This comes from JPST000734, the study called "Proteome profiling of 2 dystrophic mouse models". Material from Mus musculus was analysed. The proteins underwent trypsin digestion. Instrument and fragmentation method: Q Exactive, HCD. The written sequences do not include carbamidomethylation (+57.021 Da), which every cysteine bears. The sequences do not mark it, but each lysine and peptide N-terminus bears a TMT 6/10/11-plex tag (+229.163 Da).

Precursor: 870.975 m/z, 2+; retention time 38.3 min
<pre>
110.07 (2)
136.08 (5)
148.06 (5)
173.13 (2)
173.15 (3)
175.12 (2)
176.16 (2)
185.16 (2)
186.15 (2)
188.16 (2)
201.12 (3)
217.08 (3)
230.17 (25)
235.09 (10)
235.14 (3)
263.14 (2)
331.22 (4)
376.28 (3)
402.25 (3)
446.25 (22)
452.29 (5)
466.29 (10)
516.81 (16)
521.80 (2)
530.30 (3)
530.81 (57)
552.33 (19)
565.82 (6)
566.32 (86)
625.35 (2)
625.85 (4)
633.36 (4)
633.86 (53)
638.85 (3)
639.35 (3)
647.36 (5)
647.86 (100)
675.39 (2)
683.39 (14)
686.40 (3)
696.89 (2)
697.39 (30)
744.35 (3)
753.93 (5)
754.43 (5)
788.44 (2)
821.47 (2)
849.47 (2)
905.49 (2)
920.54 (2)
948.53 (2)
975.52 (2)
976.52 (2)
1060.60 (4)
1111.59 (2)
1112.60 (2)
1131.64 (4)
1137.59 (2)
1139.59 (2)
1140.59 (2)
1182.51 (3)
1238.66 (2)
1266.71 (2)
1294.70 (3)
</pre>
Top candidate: TDKQEAYVLSE (99%)
Monoisotopic mass: 1739.9347 Da
Bond coverage: 8 of 10
Cleavage: one end was not made by the enzyme
Assigned peaks:
<pre>
110.07 (2) [none]
136.08 (5) [imm Y]
148.06 (5) [y1]
173.13 (2) [int LS-CO]
173.15 (3) [none]
175.12 (2) [none]
176.16 (2) [none]
185.16 (2) [none]
186.15 (2) [none]
188.16 (2) [none]
201.12 (3) [int LS]
217.08 (3) [y2-H2O]
230.17 (25) [whole tag]
235.09 (10) [y2]
235.14 (3) [int YV-CO]
263.14 (2) [int YV]
331.22 (4) [b1]
376.28 (3) [none]
402.25 (3) [none]
446.25 (22) [b2]
452.29 (5) [none]
466.29 (10) [none]
516.81 (16) [none]
521.80 (2) [b5-H2O++]
530.30 (3) [none]
530.81 (57) [b5++]
552.33 (19) [none]
565.82 (6) [none]
566.32 (86) [b6++]
625.35 (2) [none]
625.85 (4) [none]
633.36 (4) [none]
633.86 (53) [none]
638.85 (3) [b7-H2O++]
639.35 (3) [b7-NH3++]
647.36 (5) [none]
647.86 (100) [b7++]
675.39 (2) [none]
683.39 (14) [none]
686.40 (3) [int KQEA]
696.89 (2) [none]
697.39 (30) [b8++]
744.35 (3) [none]
753.93 (5) [b9++]
754.43 (5) [b9++ isotope]
788.44 (2) [b10-H2O++]
821.47 (2) [none]
849.47 (2) [none]
905.49 (2) [none]
920.54 (2) [none]
948.53 (2) [none]
975.52 (2) [none]
976.52 (2) [none]
1060.60 (4) [b5]
1111.59 (2) [none]
1112.60 (2) [none]
1131.64 (4) [b6]
1137.59 (2) [none]
1139.59 (2) [none]
1140.59 (2) [none]
1182.51 (3) [none]
1238.66 (2) [none]
1266.71 (2) [a7]
1294.70 (3) [b7]
</pre>